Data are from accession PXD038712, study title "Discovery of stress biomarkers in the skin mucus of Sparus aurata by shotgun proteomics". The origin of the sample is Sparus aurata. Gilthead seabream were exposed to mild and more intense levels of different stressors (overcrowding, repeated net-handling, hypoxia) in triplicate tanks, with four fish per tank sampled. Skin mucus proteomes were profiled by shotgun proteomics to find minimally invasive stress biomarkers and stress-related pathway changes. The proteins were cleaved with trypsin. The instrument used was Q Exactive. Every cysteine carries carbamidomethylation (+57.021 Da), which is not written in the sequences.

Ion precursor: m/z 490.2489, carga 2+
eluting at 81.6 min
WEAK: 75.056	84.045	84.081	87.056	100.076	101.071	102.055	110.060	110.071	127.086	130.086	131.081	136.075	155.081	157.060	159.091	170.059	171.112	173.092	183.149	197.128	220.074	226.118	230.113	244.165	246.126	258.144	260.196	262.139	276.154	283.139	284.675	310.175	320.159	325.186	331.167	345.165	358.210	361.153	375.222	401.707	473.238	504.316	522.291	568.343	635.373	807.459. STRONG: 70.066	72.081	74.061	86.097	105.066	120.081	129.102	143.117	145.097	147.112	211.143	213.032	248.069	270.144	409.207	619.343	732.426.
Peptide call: SCLPLFDK (prob. 99%)
Monoisotopic mass: 978.4845 Da; Error: -1.2 ppm; Organism: Sparus aurata
What each peak is: y1 +K at 147.112 | y2 +D at 262.139 | y3 +F at 409.207 | y4 +L at 522.291 | y5 +P at 619.343 | y5^2 at 310.175 | y6 +L at 732.426 | b2 +SC at 248.069 | b3 +L at 361.153 | y1-H2O at 129.102 | y1-NH3 at 130.086 | a2 at 220.074 | internal LP-CO at 183.149 | internal LP at 211.143 | internal PLF at 358.210 | internal PLFD at 473.238 | P immonium at 70.066 | K-NH3 immonium at 84.081 | L/I immonium at 86.097 | F immonium at 120.081